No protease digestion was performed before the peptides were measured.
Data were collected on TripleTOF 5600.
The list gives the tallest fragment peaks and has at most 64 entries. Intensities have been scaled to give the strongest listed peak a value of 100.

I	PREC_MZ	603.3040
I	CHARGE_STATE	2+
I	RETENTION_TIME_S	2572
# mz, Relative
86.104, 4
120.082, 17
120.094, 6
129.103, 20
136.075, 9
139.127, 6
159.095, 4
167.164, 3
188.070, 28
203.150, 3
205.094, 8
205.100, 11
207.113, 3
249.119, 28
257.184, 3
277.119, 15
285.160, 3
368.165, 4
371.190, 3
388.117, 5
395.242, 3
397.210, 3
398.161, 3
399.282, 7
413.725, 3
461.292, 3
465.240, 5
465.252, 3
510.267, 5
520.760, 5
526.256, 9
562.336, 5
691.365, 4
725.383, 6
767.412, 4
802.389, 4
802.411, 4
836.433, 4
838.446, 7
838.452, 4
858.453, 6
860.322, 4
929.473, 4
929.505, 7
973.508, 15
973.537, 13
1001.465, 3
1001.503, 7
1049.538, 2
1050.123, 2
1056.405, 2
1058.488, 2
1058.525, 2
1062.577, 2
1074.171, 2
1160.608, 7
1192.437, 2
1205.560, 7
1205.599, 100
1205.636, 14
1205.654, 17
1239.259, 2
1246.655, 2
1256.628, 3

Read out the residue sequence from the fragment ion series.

Precursor (2+) at m/z 603.3040: neutral mass 1204.593 Da.

y ladder, read from the C-terminal end, beginning with water plus a proton (19.018):
y1 205.100: +186.082 = W
y2 368.165: +163.065 = Y
y? 858.453: +490.288 = a gap, not read here
y? 929.473: +71.020 = A
y? 1058.525: +129.052 = E
MH+ exceeds the last y ion by 147.08, corresponding to F

b ions in order from the N-terminus, measured from a proton (1.007):
b2 277.119: +276.112 = a gap that fits E + F (order open)
b? 691.365: +414.246 = a gap, not read here
b? 838.446: +147.081 = F
b? 1001.503: +163.057 = Y
From the last b ion to the whole peptide (MH+ - H2O): 186.09 = W

From b 691.365, y 858.453 and the neutral mass: 343.21 = a gap, not read here

That gives FEA[gap 343.21]FYW; these steps do not settle the rest.

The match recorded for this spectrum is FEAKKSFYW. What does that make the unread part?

The gap of 343.21 is KKS, calculated 343.222.
Calculated mass 1204.592 Da; observed 1204.593 Da.

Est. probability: 99%
Labelled peaks:
y1 205.100
y2 368.165
y6 858.453
y7 929.473
y7++ 465.252
y8 1058.525
b2 277.119
b6 691.365
b7 838.446
b8 1001.503
y8-H2O++ 520.760
a2 249.119
prec 1205.599
F immonium 120.082
Y immonium 136.075